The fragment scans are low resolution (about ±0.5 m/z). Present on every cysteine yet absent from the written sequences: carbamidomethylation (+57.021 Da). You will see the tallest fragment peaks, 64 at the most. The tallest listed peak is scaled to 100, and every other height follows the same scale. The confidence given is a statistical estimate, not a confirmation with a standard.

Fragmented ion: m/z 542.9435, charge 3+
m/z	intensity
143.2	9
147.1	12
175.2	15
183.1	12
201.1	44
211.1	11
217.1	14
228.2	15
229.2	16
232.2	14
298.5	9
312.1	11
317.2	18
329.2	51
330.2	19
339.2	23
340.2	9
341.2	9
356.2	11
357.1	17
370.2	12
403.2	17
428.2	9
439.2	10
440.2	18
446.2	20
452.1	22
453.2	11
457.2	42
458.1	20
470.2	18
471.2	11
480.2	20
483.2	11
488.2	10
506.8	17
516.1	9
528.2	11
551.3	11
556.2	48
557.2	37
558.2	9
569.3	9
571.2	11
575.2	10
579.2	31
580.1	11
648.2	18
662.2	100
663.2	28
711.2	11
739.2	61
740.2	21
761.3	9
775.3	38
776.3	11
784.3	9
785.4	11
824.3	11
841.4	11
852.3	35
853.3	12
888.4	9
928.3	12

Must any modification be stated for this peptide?
Negative.

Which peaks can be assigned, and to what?
147.1: y1+ +K, 317.2: y3+ +GI, 446.2: y4+ +E, 575.2: y5+ +E, 662.2: y6+ +S, 775.3: y7+ +I, 888.4: y8+ +I, 480.2: b4+, 579.2: b5+ +V, 739.2: b6+ +C, 370.2: b6++, 852.3: b7+ +I, 483.2: b8++ +I, 428.2: y4-H2O+, 201.1: a2+, 452.1: a4+, 551.3: a5+, 711.2: a6+, 580.1: b5+ 13C, 663.2: y6+ 13C, 740.2: b6+ 13C, 776.3: y7+ 13C, 853.3: b7+ 13C

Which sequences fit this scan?
DLNHVCIISEEGIK
Reliability: very high, 99%
Could also be: none found

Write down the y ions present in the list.
y1, y3, y4, y5, y6, y7 and y8.